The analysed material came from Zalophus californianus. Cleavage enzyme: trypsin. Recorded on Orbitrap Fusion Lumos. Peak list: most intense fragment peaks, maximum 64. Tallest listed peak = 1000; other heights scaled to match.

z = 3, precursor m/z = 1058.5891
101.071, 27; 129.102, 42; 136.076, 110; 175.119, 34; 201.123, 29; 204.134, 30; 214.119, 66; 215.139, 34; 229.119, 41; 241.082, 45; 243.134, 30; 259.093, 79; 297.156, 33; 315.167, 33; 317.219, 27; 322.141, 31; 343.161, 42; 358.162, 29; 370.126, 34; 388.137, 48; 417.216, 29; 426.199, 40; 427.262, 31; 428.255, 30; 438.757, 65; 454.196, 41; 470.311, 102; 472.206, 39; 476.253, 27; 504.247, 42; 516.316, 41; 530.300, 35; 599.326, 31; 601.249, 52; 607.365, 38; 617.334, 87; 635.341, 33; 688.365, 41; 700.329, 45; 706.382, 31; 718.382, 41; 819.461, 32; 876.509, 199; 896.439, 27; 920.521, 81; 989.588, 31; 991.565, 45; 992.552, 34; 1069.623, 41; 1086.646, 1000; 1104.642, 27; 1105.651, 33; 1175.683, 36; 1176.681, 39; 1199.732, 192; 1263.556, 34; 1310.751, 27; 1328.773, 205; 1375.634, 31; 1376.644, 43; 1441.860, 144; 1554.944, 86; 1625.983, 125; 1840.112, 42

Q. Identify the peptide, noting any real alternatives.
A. {"GGVEEEVTLSAYVTIALLEIPLPATHPVVR": "near certain, 99%"}

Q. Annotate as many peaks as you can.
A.
136.08,imm. Y
175.12,y1
201.12,internal-VT
214.12,b3
215.14,internal-TL
229.12,internal-VE
241.08,internal-EE-H2O
243.13,internal-LE
259.09,internal-EE
315.17,a4
322.14,internal-SAY
343.16,b4
358.16,internal-VEE
370.13,internal-EEE-H2O
388.14,internal-EEE
438.76,y8 2+
454.20,b5-H2O
470.31,y4
472.21,b5
601.25,b6
607.37,y5
876.51,y8
896.44,b9-H2O
989.59,y9
1069.62,y10-NH3
1086.65,y10
1199.73,y11
1310.75,y12-H2O
1328.77,y12
1441.86,y13
1554.94,y14
1625.98,y15
1840.11,y17

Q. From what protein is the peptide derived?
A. Alpha-2-macroglobulin (LOC113922167, A0A6J2D0A8), residues 1094 to 1123.

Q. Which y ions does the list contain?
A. y1, y4, y5, y8, y9, y10, y11, y12, y13, y14, y15 and y17.

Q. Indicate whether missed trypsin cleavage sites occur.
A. No.